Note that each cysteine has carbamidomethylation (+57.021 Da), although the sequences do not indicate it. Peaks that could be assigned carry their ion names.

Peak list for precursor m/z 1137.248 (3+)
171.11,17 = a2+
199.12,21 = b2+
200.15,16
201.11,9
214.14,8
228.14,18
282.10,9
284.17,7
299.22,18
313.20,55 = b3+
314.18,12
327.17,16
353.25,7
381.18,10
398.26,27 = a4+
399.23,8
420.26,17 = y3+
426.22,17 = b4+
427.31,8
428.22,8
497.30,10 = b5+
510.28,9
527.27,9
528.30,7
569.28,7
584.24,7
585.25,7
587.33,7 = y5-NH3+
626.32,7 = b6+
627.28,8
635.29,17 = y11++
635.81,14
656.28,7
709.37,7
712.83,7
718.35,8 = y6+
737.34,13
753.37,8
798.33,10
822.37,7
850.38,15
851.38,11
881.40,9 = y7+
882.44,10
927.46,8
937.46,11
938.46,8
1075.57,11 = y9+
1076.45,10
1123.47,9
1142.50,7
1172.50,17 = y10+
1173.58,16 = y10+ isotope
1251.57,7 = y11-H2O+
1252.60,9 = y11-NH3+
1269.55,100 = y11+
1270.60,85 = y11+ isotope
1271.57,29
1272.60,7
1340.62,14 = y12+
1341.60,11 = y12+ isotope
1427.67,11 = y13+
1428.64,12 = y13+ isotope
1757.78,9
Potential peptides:
  VVNLAEGNETAETILVSEISAPPGHYNAISWK (90%)
Modified residues: none; Chemical formula: C152H237N39O50; Calculated mass: 3408.7201 Da; Share of listed intensity explained: 55%; Bond coverage: 13 of 31; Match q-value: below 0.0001

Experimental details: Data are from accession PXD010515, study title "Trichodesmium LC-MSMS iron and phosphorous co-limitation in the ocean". This sample is of Trichodesmium erythraeum IMS101 origin. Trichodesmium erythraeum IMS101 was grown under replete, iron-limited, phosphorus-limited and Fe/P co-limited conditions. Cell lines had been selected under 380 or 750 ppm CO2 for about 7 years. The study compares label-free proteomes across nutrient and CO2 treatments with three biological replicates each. Sample details: strain: IMS101. The digesting enzyme was trypsin. The instrument in this experiment was Orbitrap Fusion. Expect fragment mass errors of up to 0.5 m/z.